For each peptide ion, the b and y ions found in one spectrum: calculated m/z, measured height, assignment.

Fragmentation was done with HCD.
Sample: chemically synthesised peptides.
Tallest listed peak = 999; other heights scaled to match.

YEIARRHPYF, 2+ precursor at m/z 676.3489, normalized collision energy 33
293.113 331 b2
329.150 160 y2
395.222 82 b6 2+
406.197 53 b3
426.202 529 y3
463.751 396 b7 2+
473.754 66 y7 2+
530.296 999 y8 2+
563.261 121 y4
593.809 249 b9 2+
594.817 169 y9 2+
633.336 58 b5
719.362 156 y5
789.437 266 b6
926.495 59 b7

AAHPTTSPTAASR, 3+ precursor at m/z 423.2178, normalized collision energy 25
143.081 18 b2
175.119 55 y1
202.616 17 y4 2+
262.151 89 y2
280.140 585 b3
301.666 999 y6 2+
333.188 458 y3
333.664 52 b7 2+
345.182 19 y7 2+
382.190 47 b8 2+
404.225 889 y4
432.714 41 b9 2+
468.233 38 b10 2+
478.241 53 b5
505.273 610 y5
579.289 157 b6
602.326 474 y6
666.321 625 b7
689.358 15 y7
864.421 46 b9

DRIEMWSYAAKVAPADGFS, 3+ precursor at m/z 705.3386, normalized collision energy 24
106.050 70 y1
253.118 90 y2
310.140 29 y3
459.711 28 b7 2+
514.262 18 b4
576.761 66 b9 2+
593.257 209 y6
598.801 26 y12 2+
645.302 44 b5
664.294 28 y7
725.861 123 b12 2+
761.380 519 b13 2+
831.382 73 b6
845.424 131 b15 2+
902.938 168 b16 2+
918.414 71 b7
931.449 999 b17 2+
1004.983 51 b18 2+
1033.531 35 y11
1081.477 70 b8
1152.514 47 b9
1223.551 97 b10

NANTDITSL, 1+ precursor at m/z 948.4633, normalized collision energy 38
132.102 27 y1
186.087 999 b2
219.134 90 y2
300.130 294 b3
320.182 29 y3
401.178 164 b4
516.205 178 b5
629.289 19 b6

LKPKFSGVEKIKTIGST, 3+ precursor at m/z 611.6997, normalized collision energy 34
120.066 331 y1
207.098 125 y2
242.186 380 b2
264.119 35 y3
339.239 12 b3
377.203 52 y4
424.266 43 y8 2+
478.251 57 y5
493.787 29 b9 2+
538.322 17 y10 2+
557.835 65 b10 2+
566.832 28 y11 2+
606.346 257 y6
610.348 54 y12 2+
683.882 200 y13 2+
701.434 35 b6
719.430 175 y7
728.948 24 b13 2+
747.930 210 y14 2+
758.456 16 b7
796.456 999 y15 2+
847.525 102 y8
857.517 80 b16 2+
857.524 80 b8
860.504 19 y16 2+
976.567 98 y9
986.567 122 b9
1075.636 30 y10
1114.662 67 b10
1132.657 63 y11
1219.689 81 y12
1366.758 127 y13

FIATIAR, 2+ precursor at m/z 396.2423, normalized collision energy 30
175.119 293 y1
246.156 61 y2
261.160 152 b2
359.240 47 y3
460.288 118 y4
531.325 999 y5
644.409 78 y6